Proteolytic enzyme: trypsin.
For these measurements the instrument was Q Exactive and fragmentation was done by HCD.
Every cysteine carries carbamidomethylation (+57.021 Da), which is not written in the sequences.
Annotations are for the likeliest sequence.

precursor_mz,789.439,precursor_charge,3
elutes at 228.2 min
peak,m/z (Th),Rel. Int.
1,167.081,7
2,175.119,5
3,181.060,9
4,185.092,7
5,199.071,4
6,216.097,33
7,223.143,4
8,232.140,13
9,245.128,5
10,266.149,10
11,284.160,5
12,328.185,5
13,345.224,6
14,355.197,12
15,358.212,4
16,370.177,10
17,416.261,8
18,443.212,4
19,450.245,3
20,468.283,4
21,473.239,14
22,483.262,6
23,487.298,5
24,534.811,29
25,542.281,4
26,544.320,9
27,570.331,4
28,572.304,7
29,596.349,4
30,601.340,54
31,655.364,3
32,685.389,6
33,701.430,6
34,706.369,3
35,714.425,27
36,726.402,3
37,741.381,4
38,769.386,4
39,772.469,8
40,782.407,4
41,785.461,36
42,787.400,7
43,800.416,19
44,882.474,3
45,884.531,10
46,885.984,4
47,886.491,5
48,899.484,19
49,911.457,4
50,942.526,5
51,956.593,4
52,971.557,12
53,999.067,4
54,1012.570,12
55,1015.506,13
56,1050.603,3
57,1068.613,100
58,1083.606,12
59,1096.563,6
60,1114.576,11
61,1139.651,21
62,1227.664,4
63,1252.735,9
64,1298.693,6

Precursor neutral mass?
2365.295 Da, where the mass equals 3 times (m/z − 1.00728).

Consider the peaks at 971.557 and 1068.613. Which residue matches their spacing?
Gap of 97.056 observed, consistent with residue mass 97.053 for proline (P).

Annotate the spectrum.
[(167.081, "int. PS-H2O"), (175.119, "y1"), (185.092, "int. PS"), (199.071, "b2-NH3"), (216.097, "b2"), (232.140, "y2"), (245.128, "int. PF"), (266.149, "int. PSV-H2O"), (284.160, "int. PSV"), (328.185, "int. LDV"), (345.224, "y3"), (355.197, "int. APSV"), (358.212, "int. PFL"), (416.261, "y4"), (443.212, "int. DVLD"), (468.283, "int. PSVAL"), (473.239, "int. PFLD"), (534.811, "y11++"), (544.320, "y5"), (570.331, "y12++"), (572.304, "int. PFLDV"), (601.340, "y6"), (685.389, "y20+++"), (714.425, "y7"), (769.386, "b7-H2O"), (785.461, "y8"), (787.400, "b7"), (882.474, "b8-H2O"), (884.531, "y9"), (971.557, "y10"), (1015.506, "b9"), (1050.603, "y11-H2O"), (1068.613, "y11"), (1096.563, "b10-H2O"), (1114.576, "b10"), (1139.651, "y12"), (1227.664, "b11"), (1252.735, "y13"), (1298.693, "b12")]

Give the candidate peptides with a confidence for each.
SQPFLDVLDVLAPSVALGQAIGR
Probability correct: 0.99